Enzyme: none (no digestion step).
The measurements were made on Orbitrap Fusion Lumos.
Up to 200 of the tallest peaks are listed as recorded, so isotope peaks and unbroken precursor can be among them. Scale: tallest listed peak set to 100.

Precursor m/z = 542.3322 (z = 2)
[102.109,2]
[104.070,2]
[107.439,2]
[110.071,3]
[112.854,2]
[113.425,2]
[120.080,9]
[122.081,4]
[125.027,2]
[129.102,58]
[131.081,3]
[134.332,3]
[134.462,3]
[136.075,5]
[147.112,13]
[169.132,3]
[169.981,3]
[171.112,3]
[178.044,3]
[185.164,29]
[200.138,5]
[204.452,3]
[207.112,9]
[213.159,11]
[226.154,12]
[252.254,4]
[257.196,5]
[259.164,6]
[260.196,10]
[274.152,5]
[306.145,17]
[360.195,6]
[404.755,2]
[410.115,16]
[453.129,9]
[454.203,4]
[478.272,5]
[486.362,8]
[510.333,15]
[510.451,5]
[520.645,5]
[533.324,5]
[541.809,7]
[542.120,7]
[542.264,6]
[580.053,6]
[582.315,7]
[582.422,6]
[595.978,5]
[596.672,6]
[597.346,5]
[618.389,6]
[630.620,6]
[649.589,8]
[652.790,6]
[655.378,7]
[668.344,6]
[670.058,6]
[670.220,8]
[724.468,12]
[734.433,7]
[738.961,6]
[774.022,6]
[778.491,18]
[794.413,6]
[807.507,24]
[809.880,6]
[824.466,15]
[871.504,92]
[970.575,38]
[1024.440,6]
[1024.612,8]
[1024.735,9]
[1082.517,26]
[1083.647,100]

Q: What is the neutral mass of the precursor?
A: In daltons, 1082.650, from (m/z − 1.00728) × 2.

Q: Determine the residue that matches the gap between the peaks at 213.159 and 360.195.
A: Gap 147.036: methionine (M) with oxidation, residue mass 147.035.

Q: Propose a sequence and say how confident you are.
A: LVM[Oxidation]THLILK
Assignment confidence: firm

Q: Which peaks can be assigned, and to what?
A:
147.112 → y1
260.196 → y2
486.362 → y4
724.468 → y6
871.504 → y7
970.575 → y8
213.159 → b2
360.195 → b3
824.466 → b7
129.102 → y1-H2O
807.507 → y7-CH4SO
185.164 → a2
510.333 → prec-CH4SO++
533.324 → prec-H2O++
110.071 → immonium H